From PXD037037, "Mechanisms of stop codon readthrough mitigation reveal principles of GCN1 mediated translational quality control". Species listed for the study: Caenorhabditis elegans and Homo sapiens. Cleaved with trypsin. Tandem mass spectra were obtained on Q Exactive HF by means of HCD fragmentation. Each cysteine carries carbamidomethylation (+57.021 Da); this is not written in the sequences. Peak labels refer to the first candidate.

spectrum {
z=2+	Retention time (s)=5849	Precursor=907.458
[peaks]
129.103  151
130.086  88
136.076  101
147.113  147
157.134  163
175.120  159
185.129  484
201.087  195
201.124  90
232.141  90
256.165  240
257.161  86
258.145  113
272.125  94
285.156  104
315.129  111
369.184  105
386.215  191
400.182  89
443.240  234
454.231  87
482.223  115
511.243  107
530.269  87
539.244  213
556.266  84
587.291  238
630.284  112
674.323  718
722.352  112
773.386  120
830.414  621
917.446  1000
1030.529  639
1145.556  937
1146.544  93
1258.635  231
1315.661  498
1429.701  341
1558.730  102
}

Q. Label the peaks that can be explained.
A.
ion	m/z
y1	175.120
y2	232.141
y4	386.215
y5	443.240
y6	530.269
y7	587.291
y8	674.323
y9	773.386
y10	830.414
y11	917.446
y12	1030.529
y13	1145.556
y14	1258.635
y15	1315.661
y16	1429.701
b2	185.129
b3	256.165
y4-NH3	369.184
b5-NH3	482.223
b6-NH3	539.244
a2	157.134
int AE	201.087
int LS	201.124
int LSG	258.145
int AAE	272.125
int NGL	285.156
int AEN	315.129
int NGLD	400.182

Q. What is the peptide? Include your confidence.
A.
* LAAENGLDLSGVSGSGPGGR, probability 99%

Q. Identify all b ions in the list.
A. b2 and b3.

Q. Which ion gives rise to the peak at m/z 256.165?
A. m/z 256.165 is due to b3, that is, the first 3 residues (LAA), charge 1+.

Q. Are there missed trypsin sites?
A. No missed sites.